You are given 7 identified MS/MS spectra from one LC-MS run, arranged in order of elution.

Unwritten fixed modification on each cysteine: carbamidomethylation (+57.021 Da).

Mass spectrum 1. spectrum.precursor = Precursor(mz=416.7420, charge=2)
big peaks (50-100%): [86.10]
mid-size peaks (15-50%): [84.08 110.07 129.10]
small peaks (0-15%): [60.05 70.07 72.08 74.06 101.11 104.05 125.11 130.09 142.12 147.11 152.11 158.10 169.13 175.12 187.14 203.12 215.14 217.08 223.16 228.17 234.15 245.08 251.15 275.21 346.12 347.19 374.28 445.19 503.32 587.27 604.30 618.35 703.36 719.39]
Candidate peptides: {"LTDEVKK": 0.99}
Labelled peaks: imm(V) at 72.08, imm(T) at 74.06, imm(K-NH3) at 84.08, imm(L/I) at 86.10, imm(K) at 101.11, y(1)-H2O at 129.10, y(1)-NH3 at 130.09, y(1) at 147.11, a(2) at 187.14, b(2) at 215.14, internal TD at 217.08, internal VK at 228.17, internal DE at 245.08, y(2) at 275.21, internal TDE at 346.12, y(3) at 374.28, internal TDEV at 445.19, y(4) at 503.32, y(5) at 618.35, y(6) at 719.39

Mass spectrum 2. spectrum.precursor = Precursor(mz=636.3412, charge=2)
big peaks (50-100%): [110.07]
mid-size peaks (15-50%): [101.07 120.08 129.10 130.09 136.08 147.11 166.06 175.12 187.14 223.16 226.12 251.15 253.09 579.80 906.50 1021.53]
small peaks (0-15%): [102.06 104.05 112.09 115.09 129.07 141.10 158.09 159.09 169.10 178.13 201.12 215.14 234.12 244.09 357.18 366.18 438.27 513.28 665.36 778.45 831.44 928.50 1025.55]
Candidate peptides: {"IHDQLYEVVR": 0.99}
Labelled peaks: imm(Q) at 101.07, imm(E) at 102.06, imm(H) at 110.07, imm(R-NH3) at 112.09, imm(Y) at 136.08, y(1)-NH3 at 158.09, y(1) at 175.12, a(2) at 223.16, internal DQ at 244.09, b(2) at 251.15, internal HD at 253.09, internal DQL at 357.18, b(3) at 366.18, y(9) 2+ at 579.80, y(5) at 665.36, y(6) at 778.45, y(7) at 906.50, y(8) at 1021.53

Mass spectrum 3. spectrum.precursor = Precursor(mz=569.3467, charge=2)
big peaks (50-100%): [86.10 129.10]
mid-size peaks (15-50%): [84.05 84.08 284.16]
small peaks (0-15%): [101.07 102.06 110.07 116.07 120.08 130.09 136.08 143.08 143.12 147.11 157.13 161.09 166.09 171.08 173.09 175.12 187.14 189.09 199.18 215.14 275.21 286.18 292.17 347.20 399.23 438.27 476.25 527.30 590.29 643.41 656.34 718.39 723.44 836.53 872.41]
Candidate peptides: {"STLITALYKK": 0.99}
Labelled peaks: imm(K-NH3) at 84.08, imm(L/I) at 86.10, y(1)-H2O at 129.10, y(1)-NH3 at 130.09, imm(Y) at 136.08, y(1) at 147.11, a(2) at 161.09, b(2)-H2O at 171.08, b(2) at 189.09, y(2) at 275.21, b(3)-H2O at 284.16, internal ITA at 286.18, y(3) at 438.27, y(6) at 723.44, y(7) at 836.53

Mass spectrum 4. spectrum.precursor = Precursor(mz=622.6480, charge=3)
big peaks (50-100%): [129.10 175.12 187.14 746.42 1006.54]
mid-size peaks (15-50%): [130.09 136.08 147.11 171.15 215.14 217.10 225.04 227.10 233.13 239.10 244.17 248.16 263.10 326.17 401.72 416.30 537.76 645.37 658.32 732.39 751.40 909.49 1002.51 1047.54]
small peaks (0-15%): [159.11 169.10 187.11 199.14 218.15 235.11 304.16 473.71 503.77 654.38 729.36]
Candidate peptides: {"APTMSAVAMPYTGGDIKR": 0.99}
Labelled peaks: imm(Y) at 136.08, b(2) at 169.10, y(1) at 175.12, y(3) at 416.30, y(9) 2+ at 503.77, y(6) at 645.37, b(7) at 658.32, b(8) at 729.36, y(7) at 746.42, y(8) at 909.49, y(9) at 1006.54

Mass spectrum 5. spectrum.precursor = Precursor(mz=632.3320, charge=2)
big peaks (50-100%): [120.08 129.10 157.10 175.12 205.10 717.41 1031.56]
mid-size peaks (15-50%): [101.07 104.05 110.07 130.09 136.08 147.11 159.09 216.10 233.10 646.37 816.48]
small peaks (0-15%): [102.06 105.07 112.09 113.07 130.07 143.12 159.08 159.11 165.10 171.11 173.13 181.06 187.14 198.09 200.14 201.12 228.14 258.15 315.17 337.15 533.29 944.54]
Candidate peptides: {"TMSQVALNMLR": 0.99}
Labelled peaks: imm(Q) at 101.07, imm(M) at 104.05, imm(R-NH3) at 112.09, y(1) at 175.12, a(2) at 205.10, b(2) at 233.10, internal SQV at 315.17, y(4) at 533.29, y(5) at 646.37, y(6) at 717.41, y(7) at 816.48, y(8) at 944.54, y(9) at 1031.56

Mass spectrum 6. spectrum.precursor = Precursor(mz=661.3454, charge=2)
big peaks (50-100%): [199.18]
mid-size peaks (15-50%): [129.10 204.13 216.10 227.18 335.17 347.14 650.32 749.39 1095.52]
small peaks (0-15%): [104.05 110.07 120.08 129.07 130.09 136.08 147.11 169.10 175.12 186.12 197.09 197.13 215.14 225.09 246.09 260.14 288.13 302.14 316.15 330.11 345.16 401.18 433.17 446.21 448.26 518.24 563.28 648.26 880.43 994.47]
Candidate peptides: {"LITNMVSDIMGK": 0.99}
Labelled peaks: imm(M) at 104.05, y(1)-H2O at 129.10, y(1)-NH3 at 130.09, y(1) at 147.11, y(2)-H2O at 186.12, internal IT-H2O at 197.13, a(2) at 199.18, y(2) at 204.13, internal IT at 215.14, internal TN at 216.10, b(2) at 227.18, internal NM at 246.09, internal VSD at 302.14, internal SDI at 316.15, y(3) at 335.17, internal NMV at 345.16, internal TNM at 347.14, internal MVSD at 433.17, internal TNMV at 446.21, y(4) at 448.26, y(5) at 563.28, y(6) at 650.32, y(7) at 749.39, y(8) at 880.43, y(9) at 994.47, y(10) at 1095.52

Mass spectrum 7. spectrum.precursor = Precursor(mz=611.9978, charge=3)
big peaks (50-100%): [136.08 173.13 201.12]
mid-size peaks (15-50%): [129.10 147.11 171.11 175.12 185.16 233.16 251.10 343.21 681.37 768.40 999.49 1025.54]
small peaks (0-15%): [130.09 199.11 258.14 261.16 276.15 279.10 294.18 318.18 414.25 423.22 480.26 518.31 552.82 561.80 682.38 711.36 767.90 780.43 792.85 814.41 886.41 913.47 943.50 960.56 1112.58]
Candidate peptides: {"SLVISDDARPMILFEK": 0.99}
Labelled peaks: y(1)-H2O at 129.10, y(1)-NH3 at 130.09, y(1) at 147.11, a(2) at 173.13, b(2) at 201.12, y(2)-H2O at 258.14, y(2) at 276.15, y(3) at 423.22, y(9) 2+ at 552.82, y(12) 2+ at 711.36, y(13) 2+ at 767.90, y(6) at 780.43

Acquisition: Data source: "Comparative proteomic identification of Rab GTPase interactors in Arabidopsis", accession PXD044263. Material from Arabidopsis thaliana was analysed. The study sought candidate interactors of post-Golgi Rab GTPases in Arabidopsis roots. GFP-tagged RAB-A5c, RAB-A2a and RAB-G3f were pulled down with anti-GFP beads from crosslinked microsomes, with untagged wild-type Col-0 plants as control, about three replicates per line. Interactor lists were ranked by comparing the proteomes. Conditions of this sample: strain: Col-0; material: roots; treatment: naphthyl acetic acid; dose: 5 µM; time: 3 days after treatment (17 days growth); medium: 0.3x Murashige and Skoog, 1% sucrose, liquid; extract: anti-GFP co-immunoprecipitation of crosslinked microsomes. Enzyme used for proteolysis: trypsin. Instrument used: Q Exactive.